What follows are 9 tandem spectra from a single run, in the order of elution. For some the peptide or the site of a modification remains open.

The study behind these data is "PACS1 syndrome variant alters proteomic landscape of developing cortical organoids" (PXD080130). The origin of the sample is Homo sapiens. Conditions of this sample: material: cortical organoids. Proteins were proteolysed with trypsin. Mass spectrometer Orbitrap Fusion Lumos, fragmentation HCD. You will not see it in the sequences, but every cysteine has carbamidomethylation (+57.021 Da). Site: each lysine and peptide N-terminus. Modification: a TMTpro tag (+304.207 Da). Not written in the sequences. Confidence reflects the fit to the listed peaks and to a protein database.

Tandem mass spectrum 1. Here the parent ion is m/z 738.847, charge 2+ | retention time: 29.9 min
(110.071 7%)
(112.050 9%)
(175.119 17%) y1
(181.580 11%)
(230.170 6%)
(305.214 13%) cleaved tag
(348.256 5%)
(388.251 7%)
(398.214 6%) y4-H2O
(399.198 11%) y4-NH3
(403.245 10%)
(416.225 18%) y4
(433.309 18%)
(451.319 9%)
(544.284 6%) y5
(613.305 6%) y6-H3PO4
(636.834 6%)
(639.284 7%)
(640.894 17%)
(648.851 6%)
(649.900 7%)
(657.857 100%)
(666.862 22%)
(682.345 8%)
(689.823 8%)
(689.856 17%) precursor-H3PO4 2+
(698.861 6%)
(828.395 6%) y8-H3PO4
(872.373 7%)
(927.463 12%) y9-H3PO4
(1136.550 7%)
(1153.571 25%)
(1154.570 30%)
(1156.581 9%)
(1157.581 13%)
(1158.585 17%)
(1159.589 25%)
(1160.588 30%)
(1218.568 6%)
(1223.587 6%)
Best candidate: M[Oxidation]VSQS[Phospho]QPGSR
Reliability: probable
Competing matches: M[Oxidation]VS[Phospho]QSQPGSR (outside chance)

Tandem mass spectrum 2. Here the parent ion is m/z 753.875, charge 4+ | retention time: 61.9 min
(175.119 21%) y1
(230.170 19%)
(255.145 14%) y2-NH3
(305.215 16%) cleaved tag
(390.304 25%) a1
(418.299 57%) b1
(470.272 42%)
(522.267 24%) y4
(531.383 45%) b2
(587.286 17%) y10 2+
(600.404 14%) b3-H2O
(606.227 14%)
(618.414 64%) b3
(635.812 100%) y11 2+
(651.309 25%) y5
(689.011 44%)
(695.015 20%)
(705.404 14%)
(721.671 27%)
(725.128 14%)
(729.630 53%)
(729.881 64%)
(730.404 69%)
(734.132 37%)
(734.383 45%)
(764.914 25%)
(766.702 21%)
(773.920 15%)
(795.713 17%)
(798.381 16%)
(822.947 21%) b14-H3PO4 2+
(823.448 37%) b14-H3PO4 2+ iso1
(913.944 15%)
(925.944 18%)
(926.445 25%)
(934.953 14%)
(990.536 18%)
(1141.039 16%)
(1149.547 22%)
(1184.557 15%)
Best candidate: IISPGSSTPSSTRS[Phospho]PPPGRDESYPR
Reliability: uncertain
Competing matches: IISPGS[Phospho]STPSSTRSPPPGRDESYPR (outside chance); IISPGSST[Phospho]PSSTRSPPPGRDESYPR (outside chance); IISPGSS[Phospho]TPSSTRSPPPGRDESYPR (outside chance)

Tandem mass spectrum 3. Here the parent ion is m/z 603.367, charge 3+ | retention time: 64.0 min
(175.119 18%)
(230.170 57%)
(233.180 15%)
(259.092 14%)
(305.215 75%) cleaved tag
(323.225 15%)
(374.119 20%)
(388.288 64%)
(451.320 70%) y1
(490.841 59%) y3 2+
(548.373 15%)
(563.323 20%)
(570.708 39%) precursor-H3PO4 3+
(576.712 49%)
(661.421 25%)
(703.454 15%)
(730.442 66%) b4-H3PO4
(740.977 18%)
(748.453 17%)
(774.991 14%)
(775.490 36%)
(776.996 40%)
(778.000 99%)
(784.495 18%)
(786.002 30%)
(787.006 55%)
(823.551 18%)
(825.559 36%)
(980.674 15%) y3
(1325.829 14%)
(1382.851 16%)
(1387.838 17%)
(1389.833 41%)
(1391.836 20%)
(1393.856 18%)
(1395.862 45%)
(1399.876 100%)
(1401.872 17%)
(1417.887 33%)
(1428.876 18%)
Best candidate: LT[Phospho]TQPKK
Reliability: favoured
Competing matches: LTT[Phospho]QPKK (outside chance)

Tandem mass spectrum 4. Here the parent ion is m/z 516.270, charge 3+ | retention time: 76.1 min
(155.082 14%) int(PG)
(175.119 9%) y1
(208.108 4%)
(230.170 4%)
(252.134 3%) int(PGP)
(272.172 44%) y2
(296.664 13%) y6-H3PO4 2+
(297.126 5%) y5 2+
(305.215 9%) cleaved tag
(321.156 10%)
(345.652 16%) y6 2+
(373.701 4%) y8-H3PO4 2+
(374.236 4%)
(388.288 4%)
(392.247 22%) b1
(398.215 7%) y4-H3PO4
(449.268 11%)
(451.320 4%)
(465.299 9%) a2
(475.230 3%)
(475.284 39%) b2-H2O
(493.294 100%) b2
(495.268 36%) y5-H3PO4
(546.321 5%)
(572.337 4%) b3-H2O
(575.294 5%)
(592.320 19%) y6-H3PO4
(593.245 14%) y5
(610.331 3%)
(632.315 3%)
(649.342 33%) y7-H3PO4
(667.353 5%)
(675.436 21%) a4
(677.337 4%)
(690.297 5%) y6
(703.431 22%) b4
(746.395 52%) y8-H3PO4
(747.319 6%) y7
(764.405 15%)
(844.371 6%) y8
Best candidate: STPLPGPPGS[Phospho]PR
Reliability: secure
Competing matches: nothing close

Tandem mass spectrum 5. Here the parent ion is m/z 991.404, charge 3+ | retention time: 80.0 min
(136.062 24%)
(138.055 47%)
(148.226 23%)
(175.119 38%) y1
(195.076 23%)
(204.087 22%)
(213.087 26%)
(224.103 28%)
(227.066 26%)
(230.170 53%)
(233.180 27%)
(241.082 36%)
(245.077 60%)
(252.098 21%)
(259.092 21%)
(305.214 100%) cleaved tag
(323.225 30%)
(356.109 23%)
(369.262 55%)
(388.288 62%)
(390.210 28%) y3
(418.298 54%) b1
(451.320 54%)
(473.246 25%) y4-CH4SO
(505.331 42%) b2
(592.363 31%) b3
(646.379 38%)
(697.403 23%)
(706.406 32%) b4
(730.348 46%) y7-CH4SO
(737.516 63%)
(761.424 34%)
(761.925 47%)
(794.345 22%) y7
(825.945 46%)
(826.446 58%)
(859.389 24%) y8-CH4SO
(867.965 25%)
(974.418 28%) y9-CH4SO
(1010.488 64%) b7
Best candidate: LSSNCSGVEGDVT[Phospho]DEDEGAEM[Oxidation]SQR
Reliability: uncertain
Competing matches: LSSNCS[Phospho]GVEGDVTDEDEGAEM[Oxidation]SQR (outside chance)

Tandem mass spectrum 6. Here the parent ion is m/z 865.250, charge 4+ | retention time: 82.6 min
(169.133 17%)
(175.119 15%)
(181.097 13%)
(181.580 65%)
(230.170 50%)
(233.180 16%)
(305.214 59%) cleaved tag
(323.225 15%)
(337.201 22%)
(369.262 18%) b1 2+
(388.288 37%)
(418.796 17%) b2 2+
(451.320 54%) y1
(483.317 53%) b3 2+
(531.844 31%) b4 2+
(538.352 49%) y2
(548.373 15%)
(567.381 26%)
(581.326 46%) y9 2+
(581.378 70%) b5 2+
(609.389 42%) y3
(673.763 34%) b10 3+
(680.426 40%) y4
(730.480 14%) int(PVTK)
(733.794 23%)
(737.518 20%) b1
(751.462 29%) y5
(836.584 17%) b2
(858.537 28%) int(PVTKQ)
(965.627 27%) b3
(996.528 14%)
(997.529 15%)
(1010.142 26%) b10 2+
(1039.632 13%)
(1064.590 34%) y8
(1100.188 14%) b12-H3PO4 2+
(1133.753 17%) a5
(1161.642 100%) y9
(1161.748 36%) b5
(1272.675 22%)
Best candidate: KVEPVPVTKQPT[Phospho]PPSEAAASK
Reliability: probable
Competing matches: nothing close

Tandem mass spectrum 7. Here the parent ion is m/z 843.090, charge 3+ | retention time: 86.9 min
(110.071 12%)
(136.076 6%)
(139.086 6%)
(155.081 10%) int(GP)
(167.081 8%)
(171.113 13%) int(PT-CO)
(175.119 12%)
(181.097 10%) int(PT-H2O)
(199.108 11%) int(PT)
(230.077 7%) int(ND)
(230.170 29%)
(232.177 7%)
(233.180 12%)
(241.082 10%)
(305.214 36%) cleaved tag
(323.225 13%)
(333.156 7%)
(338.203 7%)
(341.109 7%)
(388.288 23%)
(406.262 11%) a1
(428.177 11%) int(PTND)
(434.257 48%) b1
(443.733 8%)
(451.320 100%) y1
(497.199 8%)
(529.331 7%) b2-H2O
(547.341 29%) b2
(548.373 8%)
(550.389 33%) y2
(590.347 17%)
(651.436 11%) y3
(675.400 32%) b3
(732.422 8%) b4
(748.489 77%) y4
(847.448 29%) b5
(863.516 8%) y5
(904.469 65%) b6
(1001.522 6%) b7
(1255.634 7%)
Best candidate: ELQGDGPPSS[Phospho]PTNDPTVK
Reliability: favoured
Competing matches: ELQGDGPPSSPT[Phospho]NDPTVK (outside chance); ELQGDGPPS[Phospho]SPTNDPTVK (outside chance)

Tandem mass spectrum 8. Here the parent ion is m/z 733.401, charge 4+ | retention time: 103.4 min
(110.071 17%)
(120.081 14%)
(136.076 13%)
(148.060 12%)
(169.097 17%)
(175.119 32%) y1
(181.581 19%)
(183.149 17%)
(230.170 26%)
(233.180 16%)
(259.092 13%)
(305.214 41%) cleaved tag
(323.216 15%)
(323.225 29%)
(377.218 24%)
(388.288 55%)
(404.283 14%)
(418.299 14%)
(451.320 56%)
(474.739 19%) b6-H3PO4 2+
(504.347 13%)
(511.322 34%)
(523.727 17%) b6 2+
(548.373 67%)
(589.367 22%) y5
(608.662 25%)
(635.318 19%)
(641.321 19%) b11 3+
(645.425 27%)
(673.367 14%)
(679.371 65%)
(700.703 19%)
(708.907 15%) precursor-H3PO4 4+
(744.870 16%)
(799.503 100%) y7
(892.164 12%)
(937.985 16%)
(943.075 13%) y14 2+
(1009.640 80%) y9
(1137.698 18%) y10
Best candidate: S[Phospho]RSESDSEKVQPLPISTIIR
Reliability: uncertain
Competing matches: SRS[Phospho]ESDSEKVQPLPISTIIR (outside chance); SRSES[Phospho]DSEKVQPLPISTIIR (outside chance)

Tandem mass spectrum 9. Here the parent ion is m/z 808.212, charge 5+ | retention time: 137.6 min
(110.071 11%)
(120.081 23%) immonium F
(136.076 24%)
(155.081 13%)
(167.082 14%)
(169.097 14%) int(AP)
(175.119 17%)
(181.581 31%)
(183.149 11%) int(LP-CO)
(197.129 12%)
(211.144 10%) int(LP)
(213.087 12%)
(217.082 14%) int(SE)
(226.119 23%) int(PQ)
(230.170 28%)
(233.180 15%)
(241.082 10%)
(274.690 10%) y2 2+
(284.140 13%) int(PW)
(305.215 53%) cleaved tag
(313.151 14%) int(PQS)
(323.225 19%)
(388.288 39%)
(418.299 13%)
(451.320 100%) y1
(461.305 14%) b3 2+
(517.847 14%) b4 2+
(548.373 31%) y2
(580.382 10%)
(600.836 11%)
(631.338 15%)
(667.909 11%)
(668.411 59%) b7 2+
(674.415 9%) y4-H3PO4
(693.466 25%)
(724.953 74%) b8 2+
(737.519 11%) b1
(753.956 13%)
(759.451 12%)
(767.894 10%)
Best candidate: KPSLVSDLPWEGAAPQSPSFSGSEDSGS[Phospho]PK
Reliability: favoured
Competing matches: KPSLVSDLPWEGAAPQS[Phospho]PSFSGSEDSGSPK (outside chance); KPSLVSDLPWEGAAPQSPSFSGSEDS[Phospho]GSPK (outside chance)